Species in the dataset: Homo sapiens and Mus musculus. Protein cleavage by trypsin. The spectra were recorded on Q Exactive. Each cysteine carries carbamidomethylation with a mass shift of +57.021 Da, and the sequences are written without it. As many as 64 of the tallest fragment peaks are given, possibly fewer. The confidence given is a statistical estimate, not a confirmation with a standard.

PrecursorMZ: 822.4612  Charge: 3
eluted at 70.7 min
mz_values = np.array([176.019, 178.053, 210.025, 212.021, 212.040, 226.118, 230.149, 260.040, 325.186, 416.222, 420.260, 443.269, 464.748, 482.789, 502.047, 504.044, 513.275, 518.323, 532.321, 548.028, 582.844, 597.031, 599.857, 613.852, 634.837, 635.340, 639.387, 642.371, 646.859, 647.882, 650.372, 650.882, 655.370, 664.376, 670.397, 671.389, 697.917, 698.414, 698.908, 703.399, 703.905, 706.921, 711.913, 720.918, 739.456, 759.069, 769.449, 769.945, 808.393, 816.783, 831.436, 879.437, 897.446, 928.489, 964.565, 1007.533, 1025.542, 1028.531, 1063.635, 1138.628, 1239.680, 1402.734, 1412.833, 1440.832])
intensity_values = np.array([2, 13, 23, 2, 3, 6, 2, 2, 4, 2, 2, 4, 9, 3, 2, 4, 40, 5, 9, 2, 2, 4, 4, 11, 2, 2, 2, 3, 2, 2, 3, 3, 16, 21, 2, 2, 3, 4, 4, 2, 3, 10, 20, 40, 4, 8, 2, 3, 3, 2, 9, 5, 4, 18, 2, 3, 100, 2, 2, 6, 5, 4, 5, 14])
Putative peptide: TKGRPKAPQVYTIPPPKEQMAK (90%)
Modified residues: none; Monoisotopic mass: 2464.3624 Da; Error: -0.3 ppm; Bonds covered: 10 of 21; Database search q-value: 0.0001; Precursor neutral mass: 2464.362 Da; Residues the ladder does not order: T1-K2, G3-R4, P5-A7, P8-Q9, P16-K22
Identified fragments: y7 = 831.436, y7++ = 416.222, y8 +P = 928.489, y8++ = 464.748, y9 +P = 1025.542, y9++ = 513.275, y10 +I = 1138.628, y11 +T = 1239.680, y12 +Y = 1402.734, b2 +TK = 230.149, b4 +GR = 443.269, b7 +PKA = 739.456, b9 +PQ = 964.565, b9++ = 482.789, b10 +V = 1063.635, b10++ = 532.321, b11++ +Y = 613.852, b12++ +T = 664.376, b13 +I = 1440.832, b13++ = 720.918, b14++ +P = 769.449, y9-H2O = 1007.533, b12-H2O++ = 655.370, b13-H2O++ = 711.913, a13 = 1412.833, prec-NH3+++ = 816.783, int PQ = 226.118, int PQV = 325.186, int PPPK = 420.260, b14++ 13C = 769.945